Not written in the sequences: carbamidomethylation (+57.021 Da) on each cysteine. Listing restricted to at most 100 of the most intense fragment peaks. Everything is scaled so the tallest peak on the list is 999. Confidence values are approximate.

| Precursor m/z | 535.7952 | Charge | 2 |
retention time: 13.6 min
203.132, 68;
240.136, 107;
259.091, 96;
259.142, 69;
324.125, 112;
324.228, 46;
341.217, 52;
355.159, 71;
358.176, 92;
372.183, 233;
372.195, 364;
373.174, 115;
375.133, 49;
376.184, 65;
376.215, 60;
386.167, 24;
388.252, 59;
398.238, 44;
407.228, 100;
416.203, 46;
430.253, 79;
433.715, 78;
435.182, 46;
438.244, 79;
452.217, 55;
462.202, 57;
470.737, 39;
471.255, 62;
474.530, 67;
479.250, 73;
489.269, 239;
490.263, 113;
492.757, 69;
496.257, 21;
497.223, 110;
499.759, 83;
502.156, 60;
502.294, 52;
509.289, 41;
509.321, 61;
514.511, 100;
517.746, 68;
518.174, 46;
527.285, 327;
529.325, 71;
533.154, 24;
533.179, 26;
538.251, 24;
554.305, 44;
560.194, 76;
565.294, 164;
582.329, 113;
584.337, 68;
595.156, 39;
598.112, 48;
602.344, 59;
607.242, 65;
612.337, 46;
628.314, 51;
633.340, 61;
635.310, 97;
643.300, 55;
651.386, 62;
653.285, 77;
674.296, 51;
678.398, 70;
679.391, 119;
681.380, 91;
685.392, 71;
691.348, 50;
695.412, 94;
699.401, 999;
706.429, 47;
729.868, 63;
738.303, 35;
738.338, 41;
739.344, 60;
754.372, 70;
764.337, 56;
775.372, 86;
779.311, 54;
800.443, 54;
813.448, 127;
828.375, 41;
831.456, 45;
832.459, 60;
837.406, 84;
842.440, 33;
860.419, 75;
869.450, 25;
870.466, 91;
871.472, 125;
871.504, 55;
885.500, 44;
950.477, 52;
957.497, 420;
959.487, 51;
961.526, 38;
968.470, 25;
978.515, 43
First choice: LSGNPILGDGK
How sure: 0.99
Not ruled out: none
Modified residues: none
Molecular formula: C46H79N13O16
Monoisotopic mass: 1069.5768 Da
Explained intensity: 43%
Bonds covered: 7 of 10
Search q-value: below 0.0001
Observed mass: 1069.576 Da
Order taken from the database: G8-K11
What each peak is: 240.14 b3-18, 324.23 PIL internal, 355.16 b4-17, 358.18 y4-18, 372.18 b4, 376.18 y4, 407.23 y8^2, 452.22 b5-17, 470.74 y10-17^2, 471.26 y5-18, 479.25 y10^2, 489.27 y5, 527.29 precursor-17^2, 565.29 b6-17, 582.33 b6, 584.34 y6-18, 602.34 y6, 681.38 y7-18, 695.41 b7, 699.40 y7, 813.45 y8, 870.47 y9, 957.50 y10

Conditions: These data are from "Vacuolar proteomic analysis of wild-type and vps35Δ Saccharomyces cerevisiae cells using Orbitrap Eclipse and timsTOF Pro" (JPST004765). The biological material was derived from Saccharomyces cerevisiae. Sample conditions: strain: BY4741; material: isolated vacuoles; genotype: wild type; time: stationary phase. The protease used was trypsin.